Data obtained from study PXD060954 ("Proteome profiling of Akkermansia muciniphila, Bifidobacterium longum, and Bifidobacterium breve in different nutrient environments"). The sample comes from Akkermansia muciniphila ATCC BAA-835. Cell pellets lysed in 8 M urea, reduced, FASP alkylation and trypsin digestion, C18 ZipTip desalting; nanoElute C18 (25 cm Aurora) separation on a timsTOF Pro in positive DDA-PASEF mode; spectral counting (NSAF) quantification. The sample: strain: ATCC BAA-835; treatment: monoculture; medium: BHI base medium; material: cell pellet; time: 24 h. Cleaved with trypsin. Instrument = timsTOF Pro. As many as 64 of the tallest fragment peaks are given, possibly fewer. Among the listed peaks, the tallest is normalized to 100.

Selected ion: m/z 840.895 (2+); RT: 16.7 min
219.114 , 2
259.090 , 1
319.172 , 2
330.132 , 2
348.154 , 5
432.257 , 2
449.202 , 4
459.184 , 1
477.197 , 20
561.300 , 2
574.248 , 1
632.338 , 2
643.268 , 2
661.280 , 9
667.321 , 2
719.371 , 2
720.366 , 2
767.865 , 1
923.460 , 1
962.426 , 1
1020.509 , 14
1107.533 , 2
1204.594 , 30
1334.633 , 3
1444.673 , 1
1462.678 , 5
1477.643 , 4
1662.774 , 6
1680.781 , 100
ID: FAEEPSPGFSAELSGR 99%
Chemical formula: C74H109N19O26; Theoretical neutral mass: 1679.7791 Da; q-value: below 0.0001; Taxon: Akkermansia muciniphila; Precursor neutral mass: 1679.775 Da
Ions assigned:
219.114 , 2 = b_2
259.090 , 1 = EE internal
319.172 , 2 = y_3
330.132 , 2 = unknown
348.154 , 5 = b_3
432.257 , 2 = y_4
449.202 , 4 = a_4
459.184 , 1 = b_4-H2O
477.197 , 20 = b_4
561.300 , 2 = y_5
574.248 , 1 = b_5
632.338 , 2 = y_6
643.268 , 2 = b_6-H2O
661.280 , 9 = b_6
667.321 , 2 = y_13^2
719.371 , 2 = y_7
720.366 , 2 = unknown
767.865 , 1 = unknown
923.460 , 1 = y_9
962.426 , 1 = b_9
1020.509 , 14 = y_10
1107.533 , 2 = y_11
1204.594 , 30 = y_12
1334.633 , 3 = unknown
1444.673 , 1 = y_14-H2O
1462.678 , 5 = y_14
1477.643 , 4 = unknown
1662.774 , 6 = unknown
1680.781 , 100 = precursor